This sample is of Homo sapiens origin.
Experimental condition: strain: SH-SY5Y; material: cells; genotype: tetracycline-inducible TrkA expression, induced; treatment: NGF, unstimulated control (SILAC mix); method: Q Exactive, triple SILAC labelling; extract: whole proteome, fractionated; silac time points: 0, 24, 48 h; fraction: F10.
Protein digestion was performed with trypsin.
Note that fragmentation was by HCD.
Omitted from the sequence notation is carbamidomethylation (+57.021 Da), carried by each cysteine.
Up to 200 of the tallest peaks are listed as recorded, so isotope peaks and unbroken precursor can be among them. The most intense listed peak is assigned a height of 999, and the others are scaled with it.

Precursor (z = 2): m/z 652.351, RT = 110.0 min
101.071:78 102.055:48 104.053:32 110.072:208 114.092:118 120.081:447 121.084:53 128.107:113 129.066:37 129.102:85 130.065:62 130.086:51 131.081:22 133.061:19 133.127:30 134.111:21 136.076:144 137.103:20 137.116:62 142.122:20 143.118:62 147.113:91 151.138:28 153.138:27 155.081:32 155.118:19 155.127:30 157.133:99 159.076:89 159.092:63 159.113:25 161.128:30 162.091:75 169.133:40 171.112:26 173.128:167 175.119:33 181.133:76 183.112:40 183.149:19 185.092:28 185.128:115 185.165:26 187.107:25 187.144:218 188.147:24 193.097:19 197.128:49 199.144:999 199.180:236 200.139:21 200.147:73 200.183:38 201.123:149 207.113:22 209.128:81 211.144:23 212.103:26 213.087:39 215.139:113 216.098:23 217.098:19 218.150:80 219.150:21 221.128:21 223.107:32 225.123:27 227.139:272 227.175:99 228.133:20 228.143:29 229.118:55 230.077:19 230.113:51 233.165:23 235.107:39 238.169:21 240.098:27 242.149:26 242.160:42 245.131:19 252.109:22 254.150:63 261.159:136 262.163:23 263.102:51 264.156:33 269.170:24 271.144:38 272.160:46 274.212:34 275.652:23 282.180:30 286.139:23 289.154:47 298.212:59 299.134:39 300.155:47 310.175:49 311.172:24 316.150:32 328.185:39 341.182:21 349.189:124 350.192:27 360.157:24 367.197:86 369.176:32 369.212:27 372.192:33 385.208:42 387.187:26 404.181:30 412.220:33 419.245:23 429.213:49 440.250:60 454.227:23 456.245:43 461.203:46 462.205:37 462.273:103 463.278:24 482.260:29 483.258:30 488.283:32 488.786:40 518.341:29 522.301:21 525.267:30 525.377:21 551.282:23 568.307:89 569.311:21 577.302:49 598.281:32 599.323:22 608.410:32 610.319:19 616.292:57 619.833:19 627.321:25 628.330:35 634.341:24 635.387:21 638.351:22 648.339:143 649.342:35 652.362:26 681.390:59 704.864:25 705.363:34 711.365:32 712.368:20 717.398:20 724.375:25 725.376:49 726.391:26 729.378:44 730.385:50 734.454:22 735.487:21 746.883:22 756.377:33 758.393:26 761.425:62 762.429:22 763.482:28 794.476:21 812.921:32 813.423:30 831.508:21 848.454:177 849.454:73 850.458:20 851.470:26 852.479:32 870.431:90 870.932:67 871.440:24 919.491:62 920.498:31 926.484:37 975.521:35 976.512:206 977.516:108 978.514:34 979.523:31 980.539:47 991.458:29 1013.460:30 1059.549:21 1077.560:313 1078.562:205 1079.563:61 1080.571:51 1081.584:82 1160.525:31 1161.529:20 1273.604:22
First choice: [+42.0106]-AITGASLADIMAK (near certain, 99%)
PTMs: acetylation on the N-terminus | Formula: C56H98N14O19S | Matched intensity: 40% | Cleavages seen: 11 of 12 | Taxon: Homo sapiens
Fragment matches:
M immonium	104.05
y1-18	129.10
y1-17	130.09
y1	147.11
a2	199.14
y2-18	200.14
a2+i	200.15
y2-17	201.12
b2-18	209.13
int(TGA-18)	212.10
int(GAS)	216.10
y2	218.15
y2+i	219.15
b2	227.14
b2+i	228.14
int(TGA)	230.11
int(ITG-18)	254.15
int(ITG)	272.16
int(LAD)	300.16
b3-18	310.18
b3	328.19
y3	349.19
y3+i	350.19
int(DIM)	360.16
b4-18	367.20
b4	385.21
int(SLAD)	387.19
b5	456.25
y4	462.27
y4+i	463.28
b6-18	525.27
y5	577.30
b7-18	638.35
y6	648.34
y6+i	649.34
y7	761.43
y7+i	762.43
y8	848.45
y8+i	849.45
y8+2i	850.46
y9	919.49
y9+i	920.50
y10	976.51
y10+i	977.52
y10+2i	978.51
y10+3i	979.52
y11-18	1059.55
y11	1077.56
y11+i	1078.56
y11+2i	1079.56
y11+3i	1080.57